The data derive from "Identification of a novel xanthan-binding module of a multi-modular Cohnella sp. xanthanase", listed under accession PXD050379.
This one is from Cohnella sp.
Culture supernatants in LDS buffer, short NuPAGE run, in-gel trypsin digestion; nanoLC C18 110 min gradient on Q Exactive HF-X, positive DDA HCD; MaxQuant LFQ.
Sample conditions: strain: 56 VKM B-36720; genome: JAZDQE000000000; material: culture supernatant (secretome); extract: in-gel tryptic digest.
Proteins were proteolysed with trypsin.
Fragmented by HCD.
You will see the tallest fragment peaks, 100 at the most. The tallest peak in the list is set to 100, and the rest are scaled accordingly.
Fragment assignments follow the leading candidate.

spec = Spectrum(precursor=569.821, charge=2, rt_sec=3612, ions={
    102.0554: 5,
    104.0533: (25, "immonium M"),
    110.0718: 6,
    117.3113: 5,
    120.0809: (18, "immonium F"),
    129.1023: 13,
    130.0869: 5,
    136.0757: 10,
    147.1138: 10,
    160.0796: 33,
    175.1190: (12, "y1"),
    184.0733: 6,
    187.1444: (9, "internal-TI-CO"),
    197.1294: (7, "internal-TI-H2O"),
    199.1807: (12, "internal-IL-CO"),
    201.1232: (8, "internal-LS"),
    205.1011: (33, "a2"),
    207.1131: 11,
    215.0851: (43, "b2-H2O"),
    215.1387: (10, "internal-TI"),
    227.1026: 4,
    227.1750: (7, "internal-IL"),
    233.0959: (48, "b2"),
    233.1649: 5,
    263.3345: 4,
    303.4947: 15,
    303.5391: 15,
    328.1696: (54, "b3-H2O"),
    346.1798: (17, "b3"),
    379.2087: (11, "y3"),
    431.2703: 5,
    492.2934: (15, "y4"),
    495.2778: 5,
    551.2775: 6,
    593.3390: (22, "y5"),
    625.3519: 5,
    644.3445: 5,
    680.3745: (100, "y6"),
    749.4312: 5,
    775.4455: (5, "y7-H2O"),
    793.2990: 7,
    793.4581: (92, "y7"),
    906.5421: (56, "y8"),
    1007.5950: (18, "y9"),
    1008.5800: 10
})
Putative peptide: MTILSTLGFR [confident, 99%]
Modified residues: none
Chemical formula: C51H87N13O14S
Share of listed intensity explained: 76%
Protein match: Homoserine dehydrogenase (KB449_07850, A0ABT6TDU3)
Protein positions: 206-215
Residues the ladder does not order: G8-F9